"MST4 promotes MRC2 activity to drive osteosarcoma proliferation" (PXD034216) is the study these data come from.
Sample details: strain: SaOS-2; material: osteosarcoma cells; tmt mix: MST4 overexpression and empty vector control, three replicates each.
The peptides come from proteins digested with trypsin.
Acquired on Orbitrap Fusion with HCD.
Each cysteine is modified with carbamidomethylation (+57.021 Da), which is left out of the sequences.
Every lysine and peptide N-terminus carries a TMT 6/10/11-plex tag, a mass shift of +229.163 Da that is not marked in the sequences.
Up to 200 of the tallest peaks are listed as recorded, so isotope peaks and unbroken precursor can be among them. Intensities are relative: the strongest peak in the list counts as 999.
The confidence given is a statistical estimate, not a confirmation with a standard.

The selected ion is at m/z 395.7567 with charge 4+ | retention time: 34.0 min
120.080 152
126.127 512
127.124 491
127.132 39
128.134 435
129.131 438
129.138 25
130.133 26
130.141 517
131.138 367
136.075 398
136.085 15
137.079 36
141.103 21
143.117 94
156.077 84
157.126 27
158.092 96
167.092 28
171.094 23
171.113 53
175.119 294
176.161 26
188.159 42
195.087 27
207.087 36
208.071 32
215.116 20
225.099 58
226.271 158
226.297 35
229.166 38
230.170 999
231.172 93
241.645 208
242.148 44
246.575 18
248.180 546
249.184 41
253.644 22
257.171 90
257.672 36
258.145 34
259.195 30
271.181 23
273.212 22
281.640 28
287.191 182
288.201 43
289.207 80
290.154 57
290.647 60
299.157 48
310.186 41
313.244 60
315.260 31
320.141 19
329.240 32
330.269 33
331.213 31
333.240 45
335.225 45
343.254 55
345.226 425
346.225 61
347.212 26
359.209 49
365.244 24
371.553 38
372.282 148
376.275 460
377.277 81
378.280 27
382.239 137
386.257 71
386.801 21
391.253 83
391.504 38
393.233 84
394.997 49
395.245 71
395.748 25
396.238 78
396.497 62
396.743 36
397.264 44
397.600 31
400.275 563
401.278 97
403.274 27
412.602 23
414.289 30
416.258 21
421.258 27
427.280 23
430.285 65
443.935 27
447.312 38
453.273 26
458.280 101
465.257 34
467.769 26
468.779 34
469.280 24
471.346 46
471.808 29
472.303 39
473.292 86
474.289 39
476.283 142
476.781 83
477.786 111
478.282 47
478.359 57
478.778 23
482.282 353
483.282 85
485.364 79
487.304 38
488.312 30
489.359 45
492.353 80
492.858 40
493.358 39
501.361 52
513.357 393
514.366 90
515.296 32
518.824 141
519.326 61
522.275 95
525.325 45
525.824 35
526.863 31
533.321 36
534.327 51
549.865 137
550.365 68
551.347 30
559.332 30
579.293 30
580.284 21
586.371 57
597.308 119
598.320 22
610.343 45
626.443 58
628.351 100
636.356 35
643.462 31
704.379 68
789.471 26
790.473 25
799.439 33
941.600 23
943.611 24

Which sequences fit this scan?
{"GLILKDHGIR": "99%"}

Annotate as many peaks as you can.
cleaved tag = 230.170 | b(2) = 400.275 | reporter ion = 130.141 | reporter ion = 126.127 | reporter ion = 127.124 | reporter ion = 129.131 | reporter ion = 128.134 | y(3) = 345.226 | b(3) = 513.357 | reporter ion = 131.138 | y(4) = 482.282 | y(1) = 175.119 | y(4)^2 = 241.645 | b(1) = 287.191 | a(2) = 372.282 | b(6)^2 = 549.865 | y(5) = 597.308 | y(6)^2 = 477.786 | b(2) iso1 = 401.278 | y(1)-NH3 = 158.092 | cleaved tag iso1 = 231.172 | y(4) iso1 = 483.282 | precursor-H2O^4 = 391.253 | b(5)^2 = 492.353 | a(3) = 485.364 | b(6)^2 iso1 = 550.365 | y(5)-NH3^2 = 290.647 | b(4) = 626.443 | y(5)-H2O^2 = 290.154 | int(LKD) = 586.371 | y(7)^2 = 534.327 | y(5)^2 = 299.157 | y(7)-H2O^2 = 525.325 | y(4)^2 iso1 = 242.148 | y(2) = 288.201 | b(5)^2 iso1 = 492.858 | b(5)^2 iso2 = 493.358 | reporter ion = 127.132 | precursor-NH3^4 = 391.504 | y(7)-H2O^2 iso1 = 525.824 | y(4)-NH3 = 465.257 | y(6)-H2O^2 = 468.779 | a(1) = 259.195 | y(5)-H2O = 579.293 | reporter ion = 130.133 | reporter ion = 129.138 | y(6)-H2O^2 iso1 = 469.280 | b(7)^3 = 412.602 | y(5)-NH3 = 580.284

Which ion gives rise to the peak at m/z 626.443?
The peak at m/z 626.443 belongs to b(4), i.e. the first 4 residues (GLIL), charge 1+.